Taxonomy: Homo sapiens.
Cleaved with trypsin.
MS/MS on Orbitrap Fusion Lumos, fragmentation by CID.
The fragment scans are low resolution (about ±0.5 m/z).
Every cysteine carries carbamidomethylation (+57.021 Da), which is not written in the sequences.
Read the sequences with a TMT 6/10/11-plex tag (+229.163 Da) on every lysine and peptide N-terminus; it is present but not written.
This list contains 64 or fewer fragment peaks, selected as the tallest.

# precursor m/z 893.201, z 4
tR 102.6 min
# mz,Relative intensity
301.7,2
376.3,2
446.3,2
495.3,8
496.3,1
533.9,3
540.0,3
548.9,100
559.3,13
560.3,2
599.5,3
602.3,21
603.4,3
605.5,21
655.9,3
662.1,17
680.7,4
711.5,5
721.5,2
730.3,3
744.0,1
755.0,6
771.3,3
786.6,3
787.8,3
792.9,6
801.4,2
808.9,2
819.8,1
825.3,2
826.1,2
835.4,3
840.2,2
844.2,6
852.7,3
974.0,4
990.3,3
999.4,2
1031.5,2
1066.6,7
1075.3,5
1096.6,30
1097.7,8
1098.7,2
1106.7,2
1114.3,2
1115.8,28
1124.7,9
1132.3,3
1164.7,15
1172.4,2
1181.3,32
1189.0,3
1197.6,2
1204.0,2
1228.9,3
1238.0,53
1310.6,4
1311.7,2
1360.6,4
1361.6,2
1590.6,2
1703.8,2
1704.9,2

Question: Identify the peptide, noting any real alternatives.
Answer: SELPDS(ph)PEPVTEINEDSVLIPPTAQPEK, 0.99

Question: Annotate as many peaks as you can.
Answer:
  301.7 y3(2+)
  376.3 y1
  446.3 b2
  548.9 y8(2+)
  559.3 b3
  560.3 b3 iso1
  602.3 y3
  603.4 y3 iso1
  605.5 y9(2+)
  662.1 y10(2+)
  711.5 y11(2+)
  730.3 y4
  755.0 y12(2+)
  771.3 b5
  974.0 b15(2+)
  999.4 y7
  1031.5 b16(2+)
  1096.6 y8
  1097.7 y8 iso1
  1115.8 b18-H2O(2+)
  1124.7 b18(2+)
  1132.3 b19-H3PO4(2+)
  1181.3 b19(2+)
  1238.0 b20(2+)
  1360.6 b10
  1361.6 b10 iso1
  1590.6 b12
  1703.8 b13
  1704.9 b13 iso1

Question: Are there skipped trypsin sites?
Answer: No site was missed.